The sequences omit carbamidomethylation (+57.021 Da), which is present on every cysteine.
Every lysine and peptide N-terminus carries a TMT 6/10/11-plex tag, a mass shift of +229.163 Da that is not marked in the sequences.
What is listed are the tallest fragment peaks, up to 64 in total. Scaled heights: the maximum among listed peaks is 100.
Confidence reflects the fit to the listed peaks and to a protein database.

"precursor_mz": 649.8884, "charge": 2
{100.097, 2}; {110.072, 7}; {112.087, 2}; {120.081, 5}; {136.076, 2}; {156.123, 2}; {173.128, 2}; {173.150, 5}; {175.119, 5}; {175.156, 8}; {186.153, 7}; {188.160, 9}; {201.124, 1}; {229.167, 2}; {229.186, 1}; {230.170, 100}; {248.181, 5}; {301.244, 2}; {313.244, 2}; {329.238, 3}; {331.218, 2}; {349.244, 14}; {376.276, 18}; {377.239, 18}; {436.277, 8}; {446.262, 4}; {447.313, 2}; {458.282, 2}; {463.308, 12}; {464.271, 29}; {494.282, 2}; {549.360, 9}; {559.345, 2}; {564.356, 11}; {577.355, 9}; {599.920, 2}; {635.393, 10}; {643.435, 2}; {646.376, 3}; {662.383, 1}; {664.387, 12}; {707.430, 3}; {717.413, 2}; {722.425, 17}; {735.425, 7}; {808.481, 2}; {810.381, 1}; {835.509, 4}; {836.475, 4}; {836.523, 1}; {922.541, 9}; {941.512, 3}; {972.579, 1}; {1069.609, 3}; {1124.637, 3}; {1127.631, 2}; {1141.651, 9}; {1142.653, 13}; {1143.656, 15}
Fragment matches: y1 at 376.276, y2 at 463.308, y3 at 564.356, y4 at 635.393, y5 at 722.425, y6 at 835.509, y7 at 922.541, b1 at 377.239, b2 at 464.271, b3 at 577.355, b4 at 664.387, b5 at 735.425, b6 at 836.475, b2-H2O at 446.262, b3-H2O at 559.345, b4-H2O at 646.376, b5-H2O at 717.413, a1 at 349.244, a2 at 436.277, a3 at 549.360, a5 at 707.430, a6 at 808.481, SI-CO internal at 173.128, SI internal at 201.124, imm F at 120.081, intact tag at 230.170
Peptide: FSISATSK - 99%
Modifications: only the fixed ones; Calculated monoisotopic mass: 1297.7647 Da; Precursor error: -1.9 ppm; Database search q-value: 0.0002; Precursor neutral mass: 1297.762 Da

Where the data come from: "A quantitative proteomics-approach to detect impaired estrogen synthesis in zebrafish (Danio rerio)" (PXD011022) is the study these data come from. The sample was sourced from Danio rerio. Experimental condition: material: testis; time: 21 days exposure. Protease: trypsin. Which instrument? Q Exactive.